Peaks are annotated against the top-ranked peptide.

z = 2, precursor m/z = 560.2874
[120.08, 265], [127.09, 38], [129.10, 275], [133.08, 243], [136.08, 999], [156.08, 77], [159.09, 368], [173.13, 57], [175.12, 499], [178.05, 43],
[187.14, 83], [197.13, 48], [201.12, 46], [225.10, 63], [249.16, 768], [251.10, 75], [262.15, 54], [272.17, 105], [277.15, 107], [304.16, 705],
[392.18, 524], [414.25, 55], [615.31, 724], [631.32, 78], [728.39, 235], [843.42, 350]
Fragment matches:
| m/z | ion |
|---|---|
| 136.08 | immonium Y |
| 249.16 | a2 |
| 615.31 | y5 |
| 304.16 | y2 |
| 392.18 | b3 |
| 175.12 | y1 |
| 843.42 | y7 |
| 728.39 | y6 |
| 277.15 | b2 |
| 197.13 | int PV |
Leading candidate: LYDLPVDER
Confidence in the match: 99%
Mods: none
Molecular formula: C50H78N12O17
Calculated monoisotopic mass: 1118.5608 Da
Bonds covered: 5 of 8
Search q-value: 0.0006
Source protein: Polyunsaturated fatty acid lipoxygenase ALOX15 (ALOX15, P16050)
Residues: 157-165
Species: Homo sapiens
Observed mass: 1118.560 Da

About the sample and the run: Sample from Homo sapiens. Digested with trypsin. The instrument was Q Exactive, and the fragmentation method was HCD.